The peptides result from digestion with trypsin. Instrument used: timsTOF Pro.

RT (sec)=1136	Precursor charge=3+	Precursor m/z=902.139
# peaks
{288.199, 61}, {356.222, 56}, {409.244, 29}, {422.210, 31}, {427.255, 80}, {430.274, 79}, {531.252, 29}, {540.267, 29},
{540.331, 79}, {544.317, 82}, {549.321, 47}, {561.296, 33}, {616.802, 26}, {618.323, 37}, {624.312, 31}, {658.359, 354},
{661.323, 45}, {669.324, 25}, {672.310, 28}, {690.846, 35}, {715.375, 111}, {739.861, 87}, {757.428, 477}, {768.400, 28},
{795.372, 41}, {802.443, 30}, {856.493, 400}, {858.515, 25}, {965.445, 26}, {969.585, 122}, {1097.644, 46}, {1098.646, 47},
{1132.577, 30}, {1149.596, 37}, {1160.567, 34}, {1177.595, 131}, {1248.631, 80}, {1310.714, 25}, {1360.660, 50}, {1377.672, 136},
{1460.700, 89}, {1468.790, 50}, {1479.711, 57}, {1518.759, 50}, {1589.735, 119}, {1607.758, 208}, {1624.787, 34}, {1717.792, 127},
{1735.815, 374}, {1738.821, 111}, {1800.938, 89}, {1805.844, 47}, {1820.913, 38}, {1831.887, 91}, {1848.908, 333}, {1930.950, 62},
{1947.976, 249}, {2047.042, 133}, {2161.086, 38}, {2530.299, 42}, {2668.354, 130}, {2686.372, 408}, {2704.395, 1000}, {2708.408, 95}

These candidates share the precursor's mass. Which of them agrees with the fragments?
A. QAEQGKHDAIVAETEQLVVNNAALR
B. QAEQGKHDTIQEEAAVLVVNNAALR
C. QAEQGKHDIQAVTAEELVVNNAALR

A, namely QAEQGKHDAIVAETEQLVVNNAALR.

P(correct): 99%
Identified fragments: 288.199 [y2], 430.274 [y4], 544.317 [y5], 658.359 [y6], 757.428 [y7], 856.493 [y8], 969.585 [y9], 1097.644 [y10], 549.321 [y10^2], 965.445 [b9], 1177.595 [b11], 1248.631 [b12], 1377.672 [b13], 739.861 [b14^2], 1607.758 [b15], 1735.815 [b16], 1848.908 [b17], 1947.976 [b18], 2047.042 [b19], 2161.086 [b20], 2530.299 [b24], 1310.714 [y12-NH3], 624.312 [b6-H2O], 531.252 [b10-NH3^2], 1160.567 [b11-NH3], 1360.660 [b13-NH3], 1460.700 [b14-H2O], 1589.735 [b15-H2O], 795.372 [b15-H2O^2], 1717.792 [b16-H2O], 1831.887 [b17-NH3], 1930.950 [b18-NH3], 1149.596 [a11], 1820.913 [a17], 2704.395 [p], 1098.646 [y10 iso1]